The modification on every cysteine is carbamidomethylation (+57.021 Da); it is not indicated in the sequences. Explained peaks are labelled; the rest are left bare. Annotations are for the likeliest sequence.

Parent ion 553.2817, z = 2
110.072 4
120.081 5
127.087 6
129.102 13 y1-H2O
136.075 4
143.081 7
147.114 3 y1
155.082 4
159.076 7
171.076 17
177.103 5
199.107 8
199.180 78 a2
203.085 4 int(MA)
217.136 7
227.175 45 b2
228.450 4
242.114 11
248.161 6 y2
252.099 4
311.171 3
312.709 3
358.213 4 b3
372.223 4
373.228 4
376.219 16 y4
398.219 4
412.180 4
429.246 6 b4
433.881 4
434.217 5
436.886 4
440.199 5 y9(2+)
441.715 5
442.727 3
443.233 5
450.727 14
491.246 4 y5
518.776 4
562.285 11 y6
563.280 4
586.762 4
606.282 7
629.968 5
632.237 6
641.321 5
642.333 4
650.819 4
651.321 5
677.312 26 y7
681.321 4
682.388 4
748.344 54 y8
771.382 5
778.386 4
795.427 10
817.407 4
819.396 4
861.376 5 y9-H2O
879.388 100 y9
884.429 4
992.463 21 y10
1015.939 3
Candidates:
1. ILMADADGATK, probability 0.99
Theoretical neutral mass: 1104.5485 Da
Explained intensity: 62%
Cleavages seen: 9 of 10
Source protein: Dolichyl-phosphate beta-glucosyltransferase (Alg5, A6JVD5)
Precursor neutral mass: 1104.549 Da
Stretches of unproven order: G8-A9

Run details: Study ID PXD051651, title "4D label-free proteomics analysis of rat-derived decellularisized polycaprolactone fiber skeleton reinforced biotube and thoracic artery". In terms of species, the sample is from Rattus norvegicus. Recorded for this sample: material: decellularized polycaprolactone fiber reinforced biotube. The peptides come from proteins digested with trypsin. For these measurements the instrument was Orbitrap Fusion and fragmentation was done by HCD.